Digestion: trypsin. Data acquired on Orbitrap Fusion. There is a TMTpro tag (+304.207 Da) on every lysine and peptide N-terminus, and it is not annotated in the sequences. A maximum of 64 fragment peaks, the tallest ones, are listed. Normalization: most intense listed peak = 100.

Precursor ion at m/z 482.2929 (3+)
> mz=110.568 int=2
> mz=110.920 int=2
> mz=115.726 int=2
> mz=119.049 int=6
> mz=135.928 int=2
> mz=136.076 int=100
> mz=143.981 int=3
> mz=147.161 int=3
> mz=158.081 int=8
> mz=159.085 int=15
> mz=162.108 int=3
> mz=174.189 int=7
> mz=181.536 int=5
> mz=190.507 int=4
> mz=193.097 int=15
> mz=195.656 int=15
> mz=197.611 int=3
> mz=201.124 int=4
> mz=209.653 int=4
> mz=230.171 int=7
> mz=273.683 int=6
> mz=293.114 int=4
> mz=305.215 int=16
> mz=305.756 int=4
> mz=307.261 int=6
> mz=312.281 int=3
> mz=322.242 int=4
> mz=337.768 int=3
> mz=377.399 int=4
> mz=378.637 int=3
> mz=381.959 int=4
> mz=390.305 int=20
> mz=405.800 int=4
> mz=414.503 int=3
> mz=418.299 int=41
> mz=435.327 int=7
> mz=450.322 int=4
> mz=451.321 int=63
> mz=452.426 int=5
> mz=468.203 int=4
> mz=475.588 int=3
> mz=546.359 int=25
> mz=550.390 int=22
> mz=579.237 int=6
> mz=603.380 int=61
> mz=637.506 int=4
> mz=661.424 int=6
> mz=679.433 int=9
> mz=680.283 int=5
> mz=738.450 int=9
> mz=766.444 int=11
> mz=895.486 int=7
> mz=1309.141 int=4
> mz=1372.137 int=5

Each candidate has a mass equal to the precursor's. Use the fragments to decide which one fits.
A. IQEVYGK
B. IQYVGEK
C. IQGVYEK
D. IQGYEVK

D = IQGYEVK. A count of matched b and y ions gives 3 for A, 3 for B, 4 for C and 8 for D.

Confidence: 99%
Labelled peaks: 136.08 -> imm. Y, 451.32 -> y1, 603.38 -> b3, 418.30 -> b1, 546.36 -> b2, 550.39 -> y2, 390.31 -> a1, 305.22 -> cleaved tag, 766.44 -> b4, 679.43 -> y3, 738.45 -> a4, 895.49 -> b5, 661.42 -> y3-H2O, 293.11 -> internal-YE